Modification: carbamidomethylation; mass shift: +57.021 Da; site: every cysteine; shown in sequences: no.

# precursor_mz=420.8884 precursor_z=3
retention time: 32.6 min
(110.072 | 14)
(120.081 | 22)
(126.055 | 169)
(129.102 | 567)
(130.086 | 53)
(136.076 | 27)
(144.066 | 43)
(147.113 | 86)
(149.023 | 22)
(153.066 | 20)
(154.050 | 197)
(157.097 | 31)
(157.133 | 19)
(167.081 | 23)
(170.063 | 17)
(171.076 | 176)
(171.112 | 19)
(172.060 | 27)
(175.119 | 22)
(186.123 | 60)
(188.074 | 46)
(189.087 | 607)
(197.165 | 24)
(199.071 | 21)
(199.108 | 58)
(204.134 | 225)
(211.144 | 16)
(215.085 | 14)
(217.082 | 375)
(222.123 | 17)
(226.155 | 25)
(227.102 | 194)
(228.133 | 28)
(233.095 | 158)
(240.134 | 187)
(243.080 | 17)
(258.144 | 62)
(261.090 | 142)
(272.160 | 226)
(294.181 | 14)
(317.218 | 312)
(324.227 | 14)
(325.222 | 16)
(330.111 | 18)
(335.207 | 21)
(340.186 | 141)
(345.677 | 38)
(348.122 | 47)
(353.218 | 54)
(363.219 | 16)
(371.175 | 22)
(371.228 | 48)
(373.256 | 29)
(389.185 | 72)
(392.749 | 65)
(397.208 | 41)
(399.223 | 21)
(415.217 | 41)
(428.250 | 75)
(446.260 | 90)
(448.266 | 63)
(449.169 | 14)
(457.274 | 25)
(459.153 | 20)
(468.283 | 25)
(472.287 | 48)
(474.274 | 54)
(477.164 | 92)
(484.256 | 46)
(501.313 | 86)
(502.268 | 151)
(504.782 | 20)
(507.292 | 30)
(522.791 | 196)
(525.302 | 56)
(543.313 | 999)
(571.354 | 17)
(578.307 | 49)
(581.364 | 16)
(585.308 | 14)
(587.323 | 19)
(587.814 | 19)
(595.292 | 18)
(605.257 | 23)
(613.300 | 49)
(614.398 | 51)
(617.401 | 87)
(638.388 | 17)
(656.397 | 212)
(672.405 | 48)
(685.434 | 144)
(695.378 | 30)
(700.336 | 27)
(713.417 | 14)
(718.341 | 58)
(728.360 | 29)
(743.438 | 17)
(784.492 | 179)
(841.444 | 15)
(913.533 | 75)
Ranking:
1) SEMEKIPEIGK: 99%
PTMs: none | Error: +0.2 ppm | Share of listed intensity explained: 75% | Source protein: C-type lectin domain family 12 member A (CLEC12A, Q5QGZ9) | Residues the ladder does not order: S1-E2
Explained peaks:
543.313  y5
189.087  a2
129.102  y1-H2O
217.082  b2
317.218  y3
272.160  y5^2
204.134  y2
656.397  y6
522.791  y9^2
227.102  internal-PE
240.134  internal-EK-H2O
784.492  y7
233.095  internal-EM-CO
502.268  internal-MEKI
261.090  internal-EM
340.186  internal-IPE
477.164  b4
446.260  y4
147.113  y1
913.533  y8
428.250  y4-H2O
389.185  internal-MEK
392.749  y7^2
448.266  y8-H2O^2
258.144  internal-EK
186.123  y2-H2O
199.108  internal-PE-CO
718.341  b6
525.302  y5-H2O
353.218  internal-EKI-H2O
130.086  y1-NH3
578.307  y10-H2O^2
371.228  internal-EKI
348.122  b3
397.208  internal-PEIG
700.336  b6-H2O
457.274  y8^2
468.283  internal-EKIP
605.257  b5
371.175  internal-MEK-H2O
199.071  b2-H2O
459.153  b4-H2O
171.112  internal-IG
330.111  b3-H2O
243.080  internal-EM-H2O
638.388  y6-H2O
211.144  internal-IP
449.169  a4

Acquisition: The biological material was derived from Homo sapiens. Fragment ions were generated by HCD.